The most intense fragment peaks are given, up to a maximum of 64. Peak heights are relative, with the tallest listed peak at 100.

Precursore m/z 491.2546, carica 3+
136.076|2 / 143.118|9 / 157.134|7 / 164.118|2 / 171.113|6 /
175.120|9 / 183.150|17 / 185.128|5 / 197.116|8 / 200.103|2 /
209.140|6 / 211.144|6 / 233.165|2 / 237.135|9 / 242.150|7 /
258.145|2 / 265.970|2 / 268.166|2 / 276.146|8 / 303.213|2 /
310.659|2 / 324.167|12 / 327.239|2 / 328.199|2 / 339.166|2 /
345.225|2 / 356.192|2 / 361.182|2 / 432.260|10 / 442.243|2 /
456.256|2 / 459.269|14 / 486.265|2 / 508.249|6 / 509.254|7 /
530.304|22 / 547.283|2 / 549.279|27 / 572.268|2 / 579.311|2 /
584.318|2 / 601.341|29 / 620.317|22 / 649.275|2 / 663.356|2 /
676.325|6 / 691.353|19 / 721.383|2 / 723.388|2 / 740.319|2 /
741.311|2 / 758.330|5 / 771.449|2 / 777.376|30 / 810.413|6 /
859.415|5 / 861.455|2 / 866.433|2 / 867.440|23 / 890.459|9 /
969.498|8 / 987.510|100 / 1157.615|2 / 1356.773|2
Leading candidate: QNLSEEGLAANVAR (98%)
Chemical formula: C60H102N20O23; Calculated monoisotopic mass: 1470.7427 Da; Error: -0.5 ppm; Share of listed intensity explained: 19%; Backbone bonds with an ion: 9 of 13; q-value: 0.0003; Taxon: Verticillium dahliae; Order not shown by the fragments: Q1-L3, S4-E5, V12-A13
Ions assigned: 175.120 (y1) | 345.225 (y3) | 459.269 (y4) | 530.304 (y5) | 601.341 (y6) | 771.449 (y8) | 356.192 (b3) | 572.268 (b5) | 758.330 (b7) | 442.243 (y4-NH3) | 584.318 (y6-NH3) | 339.166 (b3-NH3) | 740.319 (b7-H2O) | 741.311 (b7-NH3) | 328.199 (a3)

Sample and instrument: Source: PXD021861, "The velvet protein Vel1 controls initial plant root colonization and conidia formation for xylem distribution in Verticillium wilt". The sample derives from Verticillium dahliae JR2. Recorded for this sample: strain: JR2; material: mycelium; medium: potato dextrose medium; time: 72 h growth; extract: GFP-Trap affinity pull-down. For digestion, trypsin was used. Spectra were acquired on Q Exactive HF. Note that fragments of known charge are reported as if singly charged.